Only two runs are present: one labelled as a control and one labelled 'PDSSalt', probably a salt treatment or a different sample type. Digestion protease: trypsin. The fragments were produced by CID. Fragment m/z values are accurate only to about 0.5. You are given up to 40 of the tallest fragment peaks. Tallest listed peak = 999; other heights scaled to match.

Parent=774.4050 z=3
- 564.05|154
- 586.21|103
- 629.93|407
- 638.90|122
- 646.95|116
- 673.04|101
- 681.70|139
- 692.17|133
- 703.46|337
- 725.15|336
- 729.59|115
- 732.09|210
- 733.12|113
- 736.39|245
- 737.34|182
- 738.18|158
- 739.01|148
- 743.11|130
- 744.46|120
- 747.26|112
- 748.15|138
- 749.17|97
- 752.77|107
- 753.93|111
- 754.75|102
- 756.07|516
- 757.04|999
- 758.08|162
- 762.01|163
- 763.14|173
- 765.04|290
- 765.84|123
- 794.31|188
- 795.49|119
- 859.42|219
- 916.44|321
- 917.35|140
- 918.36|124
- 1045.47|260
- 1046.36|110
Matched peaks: 859.42 = y8+, 916.44 = y9+ +G, 1045.47 = y10+ +E, 736.39 = y14++, 638.90 = b13++, 703.46 = b14++ +E, 732.09 = b15++ +G, 629.93 = b13-H2O++, 917.35 = y9+ M+1, 1046.36 = y10+ M+1
Top hit: AVADHGDLALITVEGPQVTASEK
Conf.: 60%
Runners-up: something else - 40%